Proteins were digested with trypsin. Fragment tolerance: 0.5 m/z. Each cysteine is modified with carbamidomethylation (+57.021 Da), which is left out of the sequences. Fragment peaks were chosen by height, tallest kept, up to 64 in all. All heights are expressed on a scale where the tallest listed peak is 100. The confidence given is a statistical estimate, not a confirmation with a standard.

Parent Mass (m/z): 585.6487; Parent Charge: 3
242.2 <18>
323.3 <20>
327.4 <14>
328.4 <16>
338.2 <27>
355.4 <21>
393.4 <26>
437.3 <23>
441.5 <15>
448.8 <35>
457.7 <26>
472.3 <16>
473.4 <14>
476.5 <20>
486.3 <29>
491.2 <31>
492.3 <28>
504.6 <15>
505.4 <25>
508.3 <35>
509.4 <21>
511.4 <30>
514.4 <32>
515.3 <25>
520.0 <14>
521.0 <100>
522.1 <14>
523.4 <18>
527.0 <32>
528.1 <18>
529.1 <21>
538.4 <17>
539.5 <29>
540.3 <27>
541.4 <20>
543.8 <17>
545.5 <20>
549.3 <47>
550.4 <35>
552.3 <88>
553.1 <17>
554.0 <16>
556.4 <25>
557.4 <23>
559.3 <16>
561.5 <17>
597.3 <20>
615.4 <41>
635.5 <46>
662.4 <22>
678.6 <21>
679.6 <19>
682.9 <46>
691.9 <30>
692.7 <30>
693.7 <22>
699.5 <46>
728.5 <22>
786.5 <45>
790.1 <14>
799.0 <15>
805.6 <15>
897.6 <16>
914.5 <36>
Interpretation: ASTLLELLQSFDVYR
Reliability: firm, 99%
PTMs: none
Molecular formula: C80H127N19O25
Error: -0.4 ppm
Explained intensity: 34%
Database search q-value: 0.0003
Annotated peaks:
552.3 → y4
635.5 → y10 2+
699.5 → y5
786.5 → y6
615.4 → b6
914.5 → y7
514.4 → y8 2+
691.9 → y11 2+
486.3 → b5
338.2 → y2
437.3 → y3
728.5 → b7
529.1 → b10 2+
476.5 → b9-H2O 2+
242.2 → b3-H2O
553.1 → y4 isotope
799.0 → y13 2+
520.0 → b10-H2O 2+